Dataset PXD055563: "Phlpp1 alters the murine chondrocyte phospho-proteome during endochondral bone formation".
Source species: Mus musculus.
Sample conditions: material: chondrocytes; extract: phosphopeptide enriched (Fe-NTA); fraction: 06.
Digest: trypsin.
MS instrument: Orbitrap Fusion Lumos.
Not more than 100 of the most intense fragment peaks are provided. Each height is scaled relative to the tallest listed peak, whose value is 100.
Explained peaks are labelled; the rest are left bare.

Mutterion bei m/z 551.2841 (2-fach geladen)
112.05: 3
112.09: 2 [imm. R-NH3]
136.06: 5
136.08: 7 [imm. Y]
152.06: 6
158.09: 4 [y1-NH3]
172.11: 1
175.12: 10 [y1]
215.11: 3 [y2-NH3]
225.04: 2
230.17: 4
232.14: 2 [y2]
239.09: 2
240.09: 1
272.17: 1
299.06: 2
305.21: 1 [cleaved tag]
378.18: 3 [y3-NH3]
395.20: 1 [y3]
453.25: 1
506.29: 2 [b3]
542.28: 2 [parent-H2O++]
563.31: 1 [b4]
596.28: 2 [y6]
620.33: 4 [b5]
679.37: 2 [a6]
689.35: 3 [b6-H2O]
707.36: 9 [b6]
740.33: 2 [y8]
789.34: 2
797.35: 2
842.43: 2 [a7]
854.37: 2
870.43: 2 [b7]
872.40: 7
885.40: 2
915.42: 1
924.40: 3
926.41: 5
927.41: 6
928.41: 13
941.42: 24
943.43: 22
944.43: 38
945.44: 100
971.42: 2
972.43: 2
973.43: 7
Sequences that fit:
#1 [+304.2071]-GGSGGSYGR [0.99]
Mods: a TMTpro tag on the N-terminus
Elemental formula: C39[13C]7H73N13[15N]2O16
Precursor mass error: +0.1 ppm
Intensity explained: 19%
Bond coverage: 7 of 8
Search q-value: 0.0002
Measured neutral mass: 1100.554 Da